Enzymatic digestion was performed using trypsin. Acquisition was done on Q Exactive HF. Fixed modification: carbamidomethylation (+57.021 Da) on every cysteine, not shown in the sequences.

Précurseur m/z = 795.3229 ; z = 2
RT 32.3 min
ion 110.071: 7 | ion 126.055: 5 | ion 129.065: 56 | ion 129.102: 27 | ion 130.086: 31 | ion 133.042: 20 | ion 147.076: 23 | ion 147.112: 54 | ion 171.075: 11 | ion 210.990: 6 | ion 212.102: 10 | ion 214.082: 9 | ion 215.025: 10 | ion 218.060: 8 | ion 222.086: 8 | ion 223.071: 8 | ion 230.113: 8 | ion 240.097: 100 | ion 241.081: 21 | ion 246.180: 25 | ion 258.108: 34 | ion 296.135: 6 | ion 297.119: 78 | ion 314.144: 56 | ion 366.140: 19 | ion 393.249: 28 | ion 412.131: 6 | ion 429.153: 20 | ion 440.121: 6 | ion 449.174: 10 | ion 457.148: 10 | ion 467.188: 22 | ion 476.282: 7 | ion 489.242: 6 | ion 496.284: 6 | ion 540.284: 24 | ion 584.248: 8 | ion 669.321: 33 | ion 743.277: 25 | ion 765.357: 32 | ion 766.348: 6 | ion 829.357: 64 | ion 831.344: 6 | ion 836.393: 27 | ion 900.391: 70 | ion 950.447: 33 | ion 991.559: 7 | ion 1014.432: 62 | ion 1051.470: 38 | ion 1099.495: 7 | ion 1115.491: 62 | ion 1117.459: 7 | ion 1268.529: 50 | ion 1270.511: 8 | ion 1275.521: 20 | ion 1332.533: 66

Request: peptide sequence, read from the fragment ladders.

Precursor neutral mass is 1588.631 Da (m/z 795.3229, charge state 2+).

We read the y series from the C-terminus, starting from water plus a proton (19.018):
y1 147.112: +128.094 = K
y2 246.180: +99.068 = V
y3 393.249: +147.069 = F
y4 540.284: +147.035 = M(+15.99)
y5 669.321: +129.037 = E
y6 829.357: +160.036 = C(+57.02)
y7 900.391: +71.034 = A
y8 1014.432: +114.041 = N
y9 1115.491: +101.059 = T
y10 1275.521: +160.030 = C(+57.02)
y11 1332.533: +57.012 = G
The gap from the last y ion to the whole peptide (MH+) is 257.11, which corresponds to perhaps A + W, or E + Q (order unknown)

From these steps alone: [gap 257.11]GCTNACEM[+15.9949]FVK.

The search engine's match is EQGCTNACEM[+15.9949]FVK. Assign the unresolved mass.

257.11: EQ, 257.101 by calculation
Total: 1588.632 Da calculated, 1588.631 Da from the precursor.

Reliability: very high, 99%
Interpreted peaks: 129.102 y1-H2O, 130.086 y1-NH3, 133.042 Imm-C(cam), 147.112 y1, 218.060 GC internal, 230.113 a2, 240.097 b2-H2O, 241.081 b2-NH3, 246.180 y2, 258.108 b2, 297.119 b3-H2O, 393.249 y3, 457.148 b4-H2O, 476.282 y4-CH4SO, 540.284 y4, 669.321 y5, 743.277 b7-H2O, 765.357 y6-CH4SO, 829.357 y6, 836.393 y7-CH4SO, 900.391 y7, 1014.432 y8, 1115.491 y9, 1268.529 y11-CH4SO, 1275.521 y10, 1332.533 y11